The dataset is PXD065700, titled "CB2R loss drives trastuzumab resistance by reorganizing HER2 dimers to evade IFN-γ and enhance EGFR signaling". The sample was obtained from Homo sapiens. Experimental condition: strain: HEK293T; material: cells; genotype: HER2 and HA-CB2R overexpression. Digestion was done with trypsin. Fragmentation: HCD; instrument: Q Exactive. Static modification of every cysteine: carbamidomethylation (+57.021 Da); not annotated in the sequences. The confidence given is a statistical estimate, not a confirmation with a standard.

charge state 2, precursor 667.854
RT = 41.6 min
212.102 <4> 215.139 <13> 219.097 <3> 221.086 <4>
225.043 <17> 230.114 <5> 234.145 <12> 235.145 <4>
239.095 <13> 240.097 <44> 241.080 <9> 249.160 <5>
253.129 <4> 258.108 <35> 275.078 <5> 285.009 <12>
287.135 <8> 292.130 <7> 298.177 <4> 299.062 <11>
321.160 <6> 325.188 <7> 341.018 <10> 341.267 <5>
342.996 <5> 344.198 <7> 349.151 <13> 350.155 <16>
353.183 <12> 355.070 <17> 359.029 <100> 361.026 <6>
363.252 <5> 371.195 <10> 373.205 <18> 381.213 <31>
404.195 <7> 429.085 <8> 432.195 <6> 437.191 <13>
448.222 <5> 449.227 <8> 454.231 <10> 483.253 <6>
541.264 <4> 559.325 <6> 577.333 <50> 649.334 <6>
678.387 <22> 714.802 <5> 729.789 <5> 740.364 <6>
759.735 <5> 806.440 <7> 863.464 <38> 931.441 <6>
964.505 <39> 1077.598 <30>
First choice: EQLTGQTPVFSK (0.99)
Modifications: none; Elemental formula: C59H95N15O20; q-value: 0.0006; Protein match: Large ribosomal subunit protein uL5 (RPL11, P62913); Taxon: Homo sapiens; Observed mass: 1333.693 Da; Cleavage: one end was not made by the enzyme; Residues whose order the peaks leave open: E1-Q2, P8-V9, S11-K12
Matched peaks: {"y2": 234.15, "y3": 381.21, "y5": 577.33, "y6": 678.39, "y7": 806.44, "y8": 863.46, "y9": 964.51, "y10": 1077.60, "b2": 258.11, "b3": 371.20, "y5-H2O": 559.33, "b2-H2O": 240.10, "b2-NH3": 241.08, "b3-H2O": 353.18, "b4-H2O": 454.23, "b7-H2O": 740.36, "a2": 230.11, "int(LT)": 215.14, "int(TGQ)": 287.14, "int(TPV)": 298.18, "int(PVF)": 344.20}